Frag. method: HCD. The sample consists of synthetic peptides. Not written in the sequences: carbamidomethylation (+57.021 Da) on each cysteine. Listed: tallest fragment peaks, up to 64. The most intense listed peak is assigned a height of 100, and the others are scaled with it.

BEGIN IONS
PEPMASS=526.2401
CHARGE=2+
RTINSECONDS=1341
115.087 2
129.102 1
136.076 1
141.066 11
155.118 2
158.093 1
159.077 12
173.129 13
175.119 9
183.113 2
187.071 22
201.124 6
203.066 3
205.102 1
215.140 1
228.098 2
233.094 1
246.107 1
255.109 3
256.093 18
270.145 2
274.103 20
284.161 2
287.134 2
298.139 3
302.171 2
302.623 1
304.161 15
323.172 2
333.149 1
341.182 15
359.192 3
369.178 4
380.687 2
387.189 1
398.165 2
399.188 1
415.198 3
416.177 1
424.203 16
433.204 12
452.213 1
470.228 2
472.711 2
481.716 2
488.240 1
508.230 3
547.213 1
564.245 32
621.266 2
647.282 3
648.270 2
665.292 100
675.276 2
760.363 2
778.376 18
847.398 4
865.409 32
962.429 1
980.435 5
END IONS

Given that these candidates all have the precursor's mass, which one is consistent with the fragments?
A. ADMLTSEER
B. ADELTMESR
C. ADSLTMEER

Candidate C, ADSLTMEER.

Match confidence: 0.99
Annotation: y5 (665.29), y4 (564.25), y7 (865.41), b2 (187.07), b3 (274.10), b3-H2O (256.09), y6 (778.38), y7-H2O(2+) (424.20), y2 (304.16), internal SL-CO (173.13), y3 (433.20), a2 (159.08), y1 (175.12), internal SL (201.12), y8 (980.44), y7-H2O (847.40), b4-H2O (369.18), y5-H2O (647.28), y3-H2O (415.20), a4 (359.19), internal DS (203.07), y8-H2O(2+) (481.72), internal SLT (302.17), y6-H2O(2+) (380.69), y5-NH3 (648.27), b5-H2O (470.23), y6-H2O (760.36), internal SLT-H2O (284.16), internal SL-H2O (183.11), y2-NH3 (287.13), y8-H2O (962.43), internal TM (233.09), internal LT (215.14), b5 (488.24), internal TM-CO (205.10), y4-NH3 (547.21), a3 (246.11), y1-NH3 (158.09), y5(2+) (333.15), y3-NH3 (416.18), b4 (387.19)